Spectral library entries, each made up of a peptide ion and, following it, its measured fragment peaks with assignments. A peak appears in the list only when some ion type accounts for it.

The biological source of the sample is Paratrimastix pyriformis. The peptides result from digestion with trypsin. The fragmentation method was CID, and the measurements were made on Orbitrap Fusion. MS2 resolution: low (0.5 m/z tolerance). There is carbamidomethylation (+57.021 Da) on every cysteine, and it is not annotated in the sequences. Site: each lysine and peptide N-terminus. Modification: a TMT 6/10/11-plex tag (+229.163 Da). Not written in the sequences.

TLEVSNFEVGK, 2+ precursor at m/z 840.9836
331.32 34 b1
376.42 21 y1
433.35 62 y2
434.49 17 y2 iso1
573.42 100 b3
661.44 37 y4
662.52 20 y4 iso1
672.39 50 b4
673.48 29 b4 iso1
759.40 31 b5
760.32 17 b5 iso1
808.43 34 y5
809.50 19 y5 iso1
831.96 22 parent-H2O^2+
922.49 16 y6
1009.60 61 y7
1020.59 23 b7
1108.78 28 y8
1149.68 41 b8
1248.77 18 b9
Estimated confidence: 99%

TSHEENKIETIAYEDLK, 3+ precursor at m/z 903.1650
331.32 4 b1
376.30 11 y1
489.38 50 y2
490.33 12 y2 iso1
555.36 4 b3
604.36 13 y3
605.49 5 y3 iso1
643.03 18 b7^2+
684.29 9 b4
699.88 13 b8^2+
733.42 15 y4
734.46 6 y4 iso1
764.17 52 b9^2+
805.71 31 b10-H2O^2+
813.35 9 b5
814.27 16 b10^2+
870.92 19 b11^2+
896.64 23 y5
906.86 8 b12^2+
948.25 18 y12^2+
967.48 26 y6
968.56 20 y6 iso1
988.34 23 b13^2+
1012.96 10 y13^2+
1053.02 25 b14^2+
1077.53 9 y14^2+
1080.73 9 y7
1081.68 6 y7 iso1
1110.52 100 b15^2+
1181.82 15 y8
1182.79 14 y8 iso1
1189.59 14 y16^2+
1267.62 12 b7-NH3
1268.81 11 b7-NH3 iso1
1423.94 4 y10
1424.90 4 y10 iso1
Estimated confidence: 99%